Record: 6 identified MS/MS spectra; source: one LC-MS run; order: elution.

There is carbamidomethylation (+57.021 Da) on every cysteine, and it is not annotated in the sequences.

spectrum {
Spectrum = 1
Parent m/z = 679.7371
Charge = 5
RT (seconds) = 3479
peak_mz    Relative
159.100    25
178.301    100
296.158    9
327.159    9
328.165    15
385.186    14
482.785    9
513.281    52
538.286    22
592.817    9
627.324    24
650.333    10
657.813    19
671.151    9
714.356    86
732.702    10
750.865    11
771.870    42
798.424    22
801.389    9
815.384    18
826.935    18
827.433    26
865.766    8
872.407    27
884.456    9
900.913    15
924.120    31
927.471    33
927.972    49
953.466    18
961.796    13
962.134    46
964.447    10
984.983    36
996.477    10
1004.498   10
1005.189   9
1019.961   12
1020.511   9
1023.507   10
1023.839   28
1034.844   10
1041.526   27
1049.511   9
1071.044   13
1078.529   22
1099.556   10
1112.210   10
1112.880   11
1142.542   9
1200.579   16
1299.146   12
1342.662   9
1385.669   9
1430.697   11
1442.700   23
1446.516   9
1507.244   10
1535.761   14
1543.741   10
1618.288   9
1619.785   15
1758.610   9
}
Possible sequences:
* FYGKNSSYVHGGLDSNGKPADAVYGQKEIHR | 99%
Modifications: none; Molecular formula: C150H224N44O47; Theoretical neutral mass: 3393.6491 Da
Peak annotations:
z1+: 159.10
z2+: 296.16
z4+: 538.29
z10++: 592.82
z11++: 650.33
z14++: 798.42
z15++: 826.94
z17++: 927.47
z18++: 984.98
z19++: 1041.53
z21+++: 732.70
z24+++: 865.77
z27+++: 961.80
z28+++: 1004.50
z29+++: 1023.51
c2+: 328.17
c3+: 385.19
c4+: 513.28
c5+: 627.32
c6+: 714.36
c7+: 801.39
c8+: 964.45
c10+: 1200.58
c12++: 657.81
c14++: 771.87
c15++: 815.38
c16++: 872.41
c17++: 900.91
c27+++: 953.47
c28+++: 996.48
c2-H+: 327.16
z15++ isotope: 827.43
z17++ isotope: 927.97
z29+++ isotope: 1023.84

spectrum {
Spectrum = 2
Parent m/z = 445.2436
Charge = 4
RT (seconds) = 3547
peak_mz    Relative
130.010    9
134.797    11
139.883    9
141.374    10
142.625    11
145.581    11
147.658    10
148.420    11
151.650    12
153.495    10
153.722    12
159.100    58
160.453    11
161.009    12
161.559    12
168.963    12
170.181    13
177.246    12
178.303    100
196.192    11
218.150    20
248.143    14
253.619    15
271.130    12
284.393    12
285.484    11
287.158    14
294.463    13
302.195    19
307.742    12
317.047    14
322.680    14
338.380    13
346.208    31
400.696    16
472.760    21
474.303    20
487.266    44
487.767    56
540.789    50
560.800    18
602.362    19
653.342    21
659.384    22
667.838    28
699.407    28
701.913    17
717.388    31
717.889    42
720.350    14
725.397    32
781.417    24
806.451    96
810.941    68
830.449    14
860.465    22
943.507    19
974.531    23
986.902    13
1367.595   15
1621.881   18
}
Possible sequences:
* TVQKQGFHHLWLQR | 99%
Modifications: none; Molecular formula: C82H124N26O19; Theoretical neutral mass: 1776.9536 Da
Peak annotations:
z1+: 159.10
z2+: 287.16
z5+: 699.41
z7++: 487.27
z8++: 560.80
z10++: 653.34
z11++: 717.39
z12++: 781.42
c2+: 218.15
c3+: 346.21
c4+: 474.30
c5+: 602.36
c6+: 659.38
c7+: 806.45
c8+: 943.51
c9++: 540.79
c13++: 810.94
z7+H+: 974.53
z11++ isotope: 717.89

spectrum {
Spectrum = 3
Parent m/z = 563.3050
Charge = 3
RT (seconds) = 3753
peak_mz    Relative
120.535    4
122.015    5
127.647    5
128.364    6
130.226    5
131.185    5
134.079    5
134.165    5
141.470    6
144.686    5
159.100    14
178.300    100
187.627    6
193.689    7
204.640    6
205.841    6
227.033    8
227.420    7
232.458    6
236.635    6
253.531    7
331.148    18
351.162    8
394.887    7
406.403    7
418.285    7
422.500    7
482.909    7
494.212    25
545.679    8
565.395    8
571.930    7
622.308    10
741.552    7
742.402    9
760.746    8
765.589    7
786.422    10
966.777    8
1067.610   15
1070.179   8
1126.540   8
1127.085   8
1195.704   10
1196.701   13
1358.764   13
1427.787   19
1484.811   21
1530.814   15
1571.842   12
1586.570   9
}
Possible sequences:
* TSGSVYITLKKYDGR | 90%
Modifications: none; Molecular formula: C75H122N20O24; Theoretical neutral mass: 1686.8941 Da
Peak annotations:
z1+: 159.10
z3+: 331.15
z4+: 494.21
z5+: 622.31
z13++: 742.40
c10+: 1067.61
c11+: 1195.70
c12+: 1358.76
c14+: 1530.81
z12+H+: 1427.79
z13+H+: 1484.81
z14+H+: 1571.84
c11+ isotope: 1196.70

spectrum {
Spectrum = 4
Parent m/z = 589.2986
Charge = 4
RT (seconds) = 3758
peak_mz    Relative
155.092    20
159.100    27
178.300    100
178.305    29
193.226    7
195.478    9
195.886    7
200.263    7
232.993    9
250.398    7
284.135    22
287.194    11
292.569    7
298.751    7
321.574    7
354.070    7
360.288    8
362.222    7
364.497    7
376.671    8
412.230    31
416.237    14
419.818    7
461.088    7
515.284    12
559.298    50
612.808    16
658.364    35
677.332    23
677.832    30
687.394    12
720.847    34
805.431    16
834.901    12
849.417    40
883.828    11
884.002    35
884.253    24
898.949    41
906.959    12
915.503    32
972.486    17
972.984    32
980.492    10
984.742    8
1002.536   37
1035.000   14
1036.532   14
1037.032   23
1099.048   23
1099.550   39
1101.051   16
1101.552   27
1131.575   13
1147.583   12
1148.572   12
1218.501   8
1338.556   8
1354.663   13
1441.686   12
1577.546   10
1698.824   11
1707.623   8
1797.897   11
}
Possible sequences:
* HEKFKVESEQQYFEIEKR | 99%
Modifications: none; Molecular formula: C106H160N28O33; Theoretical neutral mass: 2353.1703 Da
Peak annotations:
z1+: 159.10
z2+: 287.19
z3+: 416.24
z5+: 658.36
z6+: 805.43
z9++: 612.81
z10++: 677.33
z11++: 720.85
z13++: 834.90
z14++: 898.95
z15++: 972.49
z16++: 1036.53
z17++: 1101.05
c1+: 155.09
c2+: 284.14
c3+: 412.23
c4+: 559.30
c5+: 687.39
c7+: 915.50
c8+: 1002.54
c9+: 1131.58
c13++: 849.42
c16++: 1035.00
c17++: 1099.05
z10+H+: 1354.66
z11+H+: 1441.69
z14+H+: 1797.90
z10++ isotope: 677.83
z15++ isotope: 972.98
z16++ isotope: 1037.03
c17++ isotope: 1099.55
z17++ isotope: 1101.55

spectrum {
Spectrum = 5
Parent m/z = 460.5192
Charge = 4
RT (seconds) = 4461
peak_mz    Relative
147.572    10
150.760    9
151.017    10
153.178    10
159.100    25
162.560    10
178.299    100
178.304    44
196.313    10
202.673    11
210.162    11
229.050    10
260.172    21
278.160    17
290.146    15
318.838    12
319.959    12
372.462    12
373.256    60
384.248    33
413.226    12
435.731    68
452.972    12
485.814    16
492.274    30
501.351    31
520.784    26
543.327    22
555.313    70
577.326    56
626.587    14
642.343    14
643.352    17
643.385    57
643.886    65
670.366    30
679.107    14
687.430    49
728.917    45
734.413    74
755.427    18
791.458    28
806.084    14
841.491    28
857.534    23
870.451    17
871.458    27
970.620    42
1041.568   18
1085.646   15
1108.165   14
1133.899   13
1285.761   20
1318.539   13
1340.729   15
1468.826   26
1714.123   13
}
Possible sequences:
* KNLKWIGLDLSNGKPR | 99%
Modifications: none; Molecular formula: C83H139N25O22; Theoretical neutral mass: 1838.0527 Da
Peak annotations:
z1+: 159.10
z3+: 384.25
z5+: 555.31
z5++: 278.16
z6+: 642.34
z7+: 755.43
z8+: 870.45
z8++: 435.73
z9++: 492.27
z10++: 520.78
z11++: 577.33
z12++: 670.37
z13++: 734.41
c2+: 260.17
c3+: 373.26
c4+: 501.35
c5+: 687.43
c7+: 857.53
c8+: 970.62
c8++: 485.81
c9+: 1085.65
c9++: 543.33
c11+: 1285.76
c11++: 643.39
c13++: 728.92
c15++: 841.49
z6+H+: 643.35
z8+H+: 871.46
z10+H+: 1041.57
z12+H+: 1340.73
z13+H+: 1468.83
c11++ isotope: 643.89

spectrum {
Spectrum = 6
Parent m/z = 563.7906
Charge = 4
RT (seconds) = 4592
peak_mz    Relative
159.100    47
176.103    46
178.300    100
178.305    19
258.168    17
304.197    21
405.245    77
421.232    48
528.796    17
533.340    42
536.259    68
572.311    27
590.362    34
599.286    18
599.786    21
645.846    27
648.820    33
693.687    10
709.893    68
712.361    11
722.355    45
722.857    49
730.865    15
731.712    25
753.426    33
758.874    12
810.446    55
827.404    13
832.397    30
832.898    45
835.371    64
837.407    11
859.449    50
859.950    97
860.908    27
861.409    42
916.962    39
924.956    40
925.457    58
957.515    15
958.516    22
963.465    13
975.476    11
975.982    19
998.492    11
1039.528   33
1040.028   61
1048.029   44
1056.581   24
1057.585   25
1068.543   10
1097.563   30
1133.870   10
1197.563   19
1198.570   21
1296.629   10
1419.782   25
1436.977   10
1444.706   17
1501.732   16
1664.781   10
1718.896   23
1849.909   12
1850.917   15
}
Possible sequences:
* TGKTKGYGFVSFKDPSDYVR | 99%
Modifications: none; Molecular formula: C103H154N26O31; Theoretical neutral mass: 2251.1273 Da
Peak annotations:
z1+: 159.10
z2+: 258.17
z3+: 421.23
z4+: 536.26
z7+: 835.37
z8+: 963.47
z10+: 1197.56
z10++: 599.29
z11+: 1296.63
z11++: 648.82
z12++: 722.36
z14++: 832.40
z15++: 860.91
z16++: 924.96
z17++: 975.48
z18++: 1039.53
z19+++: 712.36
c2+: 176.10
c3+: 304.20
c4+: 405.25
c5+: 533.34
c6+: 590.36
c7+: 753.43
c8+: 810.45
c9+: 957.52
c10+: 1056.58
c10++: 528.80
c11++: 572.31
c12++: 645.85
c13++: 709.89
c16++: 859.45
c17++: 916.96
c18++: 998.49
c19++: 1048.03
z10+H+: 1198.57
z12+H+: 1444.71
z13+H+: 1501.73
z16+H+: 1849.91
z10++ isotope: 599.79
z12++ isotope: 722.86
z14++ isotope: 832.90
c16++ isotope: 859.95
z15++ isotope: 861.41
z16++ isotope: 925.46
z17++ isotope: 975.98
z18++ isotope: 1040.03
c10+ isotope: 1057.59
z16+H+ isotope: 1850.92

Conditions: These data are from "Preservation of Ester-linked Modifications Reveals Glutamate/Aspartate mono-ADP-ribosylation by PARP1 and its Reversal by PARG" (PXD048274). The sample was prepared from Homo sapiens. The study develops sample preparation that preserves labile ester-linked modifications to detect aspartate/glutamate mono-ADP-ribosylation by PARP1 and its removal by PARG. These runs are mono-ADP-ribose peptide enrichments (AbD43647 antibody) from H2O2-treated HPF1 knockout U2OS cells, prepared as whole cell lysate or nuclear soluble fraction and acquired with HCD- or ETD-based methods. Experimental condition: strain: U2OS; material: cells; genotype: HPF1 knockout; treatment: hydrogen peroxide; dose: 2 mM; time: 10 min; extract: whole cell lysate, mono-ADP-ribose peptide enrichment. Digest: trypsin. These are ETD spectra acquired on Orbitrap Fusion Lumos.